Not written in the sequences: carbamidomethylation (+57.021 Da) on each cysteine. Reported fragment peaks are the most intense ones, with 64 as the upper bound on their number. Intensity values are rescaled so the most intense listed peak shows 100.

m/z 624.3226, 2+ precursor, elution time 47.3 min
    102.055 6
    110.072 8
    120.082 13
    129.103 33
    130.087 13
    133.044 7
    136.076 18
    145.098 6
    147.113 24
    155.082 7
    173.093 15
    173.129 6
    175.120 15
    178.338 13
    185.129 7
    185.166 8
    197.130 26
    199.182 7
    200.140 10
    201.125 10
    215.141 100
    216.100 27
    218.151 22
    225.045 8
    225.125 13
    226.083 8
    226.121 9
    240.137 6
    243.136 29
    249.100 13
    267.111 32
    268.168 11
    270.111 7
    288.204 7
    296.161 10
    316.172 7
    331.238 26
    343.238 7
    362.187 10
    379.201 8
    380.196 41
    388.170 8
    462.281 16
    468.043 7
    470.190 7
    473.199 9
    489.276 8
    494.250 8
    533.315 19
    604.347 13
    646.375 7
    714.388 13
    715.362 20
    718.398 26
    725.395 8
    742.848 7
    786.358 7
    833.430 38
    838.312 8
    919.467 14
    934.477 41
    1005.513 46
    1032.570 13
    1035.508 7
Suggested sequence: ELATDNAAMIAK (0.99)
Molecular formula: C52H90N14O19S; Precursor error: +6.3 ppm; Intensity explained: 56%; Bond coverage: 10 of 11; Measured neutral mass: 1246.631 Da
Peaks accounted for:
- 147.113: y1
- 218.151: y2
- 331.238: y3
- 462.281: y4
- 533.315: y5
- 604.347: y6
- 718.398: y7
- 833.430: y8
- 934.477: y9
- 1005.513: y10
- 243.136: b2
- 786.358: b8
- 129.103: y1-H2O
- 130.087: y1-NH3
- 200.140: y2-H2O
- 201.125: y2-NH3
- 494.250: y10-H2O++
- 225.125: b2-H2O
- 296.161: b3-H2O
- 102.055: a1
- 215.141: a2
- 145.098: int(AT-CO)
- 155.082: int(AT-H2O)
- 173.093: int(AT)
- 185.129: int(LA)
- 316.172: int(AMI)
- 388.170: int(NAAM)

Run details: The proteins were cleaved with trypsin. Tandem mass spectra were obtained on Orbitrap Fusion Lumos by means of HCD fragmentation.